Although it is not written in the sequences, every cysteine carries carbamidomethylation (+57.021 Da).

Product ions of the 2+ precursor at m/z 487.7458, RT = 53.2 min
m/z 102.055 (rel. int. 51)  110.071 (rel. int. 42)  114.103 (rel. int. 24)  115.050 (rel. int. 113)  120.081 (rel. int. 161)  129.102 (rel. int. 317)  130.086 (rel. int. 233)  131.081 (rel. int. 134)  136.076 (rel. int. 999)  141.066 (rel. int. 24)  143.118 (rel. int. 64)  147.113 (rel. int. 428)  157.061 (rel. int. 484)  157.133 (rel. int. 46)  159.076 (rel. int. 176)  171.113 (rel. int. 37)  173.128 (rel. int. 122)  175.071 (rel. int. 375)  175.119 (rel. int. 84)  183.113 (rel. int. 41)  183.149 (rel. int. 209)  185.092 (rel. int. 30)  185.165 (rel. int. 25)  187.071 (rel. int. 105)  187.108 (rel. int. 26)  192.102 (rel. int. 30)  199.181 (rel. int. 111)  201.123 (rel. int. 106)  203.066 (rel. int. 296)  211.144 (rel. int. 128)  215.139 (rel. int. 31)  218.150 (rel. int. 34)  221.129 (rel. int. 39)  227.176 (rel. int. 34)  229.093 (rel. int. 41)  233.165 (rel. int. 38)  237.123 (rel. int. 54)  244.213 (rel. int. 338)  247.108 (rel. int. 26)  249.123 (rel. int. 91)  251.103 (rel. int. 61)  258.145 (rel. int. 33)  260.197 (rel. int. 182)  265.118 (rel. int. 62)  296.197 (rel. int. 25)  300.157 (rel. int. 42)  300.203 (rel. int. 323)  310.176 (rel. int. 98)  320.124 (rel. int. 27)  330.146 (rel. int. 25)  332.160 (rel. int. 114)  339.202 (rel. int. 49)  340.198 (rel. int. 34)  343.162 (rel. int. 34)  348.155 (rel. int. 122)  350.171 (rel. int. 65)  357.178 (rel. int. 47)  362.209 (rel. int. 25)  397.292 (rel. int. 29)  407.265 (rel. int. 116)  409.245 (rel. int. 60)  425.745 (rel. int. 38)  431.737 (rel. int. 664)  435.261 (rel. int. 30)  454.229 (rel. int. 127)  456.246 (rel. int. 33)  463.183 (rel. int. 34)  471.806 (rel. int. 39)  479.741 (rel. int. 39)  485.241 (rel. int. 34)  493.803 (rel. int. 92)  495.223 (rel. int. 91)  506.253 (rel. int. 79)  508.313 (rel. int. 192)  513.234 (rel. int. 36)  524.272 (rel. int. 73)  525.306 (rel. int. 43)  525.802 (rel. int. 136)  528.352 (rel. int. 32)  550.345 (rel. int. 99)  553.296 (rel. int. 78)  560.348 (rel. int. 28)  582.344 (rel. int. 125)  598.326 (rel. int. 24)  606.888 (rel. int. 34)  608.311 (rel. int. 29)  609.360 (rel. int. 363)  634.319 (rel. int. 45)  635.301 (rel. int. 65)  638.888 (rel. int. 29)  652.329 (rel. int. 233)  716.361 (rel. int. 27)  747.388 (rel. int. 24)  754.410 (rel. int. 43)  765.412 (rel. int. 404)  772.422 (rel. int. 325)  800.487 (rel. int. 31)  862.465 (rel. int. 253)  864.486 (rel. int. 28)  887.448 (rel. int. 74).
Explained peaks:
147.113: y1
260.197: y2
407.265: y3
508.313: y4
609.360: y5
772.422: y6
887.448: y7
203.066: b2
129.102: y1-H2O
130.086: y1-NH3
754.410: y6-H2O
175.071: a2
332.160: int(TTF-H2O)
350.171: int(TTF)
362.209: int(TFI)
513.234: int(YTTF)
120.081: Imm-F
136.076: Imm-Y
Putative peptide: SDYTTFIK [99%]
Chemical formula: C45H67N9O15 | Explained intensity: 38% | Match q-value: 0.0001 | Protein match: Proteasome regulatory subunit, putative (EHI_054230, C4M6T7) | Protein positions: 154-161 | Organism: Entamoeba histolytica | Measured neutral mass: 973.477 Da | Order taken from the database: none

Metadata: Material from Entamoeba histolytica HM-1:IMSS was analysed. Sample details: strain: HM-1:IMSS; material: trophozoites; genotype: HA-EhRacM overexpression; treatment: DSP crosslinking; medium: BIS medium; extract: anti-HA co-immunoprecipitation eluate. Enzyme used for proteolysis: trypsin. Acquisition instrument: Orbitrap Fusion Lumos.